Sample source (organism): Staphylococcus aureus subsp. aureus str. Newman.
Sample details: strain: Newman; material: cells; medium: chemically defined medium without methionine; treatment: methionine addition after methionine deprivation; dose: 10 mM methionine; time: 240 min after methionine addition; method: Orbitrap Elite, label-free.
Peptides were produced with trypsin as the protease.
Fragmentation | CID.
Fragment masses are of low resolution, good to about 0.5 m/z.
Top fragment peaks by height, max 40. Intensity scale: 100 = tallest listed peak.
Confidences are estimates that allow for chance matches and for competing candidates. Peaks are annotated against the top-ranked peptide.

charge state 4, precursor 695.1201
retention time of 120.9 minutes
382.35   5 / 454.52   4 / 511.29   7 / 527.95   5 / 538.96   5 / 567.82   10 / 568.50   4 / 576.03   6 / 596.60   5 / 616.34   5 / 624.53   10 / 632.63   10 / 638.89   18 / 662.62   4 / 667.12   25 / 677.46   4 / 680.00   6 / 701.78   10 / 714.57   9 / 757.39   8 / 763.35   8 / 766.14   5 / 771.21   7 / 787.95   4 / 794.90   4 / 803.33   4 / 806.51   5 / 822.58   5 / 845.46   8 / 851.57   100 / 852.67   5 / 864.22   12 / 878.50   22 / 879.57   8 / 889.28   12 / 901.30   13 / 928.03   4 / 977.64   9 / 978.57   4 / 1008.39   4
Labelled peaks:
b15++: 851.57
y7: 878.50
b16++: 901.30
y23+++: 889.28
y12++: 701.78
b11++: 624.53
b10++: 567.82
y8: 977.64
y7 isotope: 879.57
y6: 763.35
y13++: 766.14
y5: 616.34
y14++: 822.58
y9++: 538.96
y8 isotope: 978.57
Possible peptides:
1) ILGSHDRIELIEPLDVVDFHNFAK | secure, 99%
Formula: C127H197N33O37; Calculated monoisotopic mass: 2776.4548 Da; Share of listed intensity explained: 56%; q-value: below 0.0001; Taxon: Staphylococcus aureus; Measured neutral mass: 2776.451 Da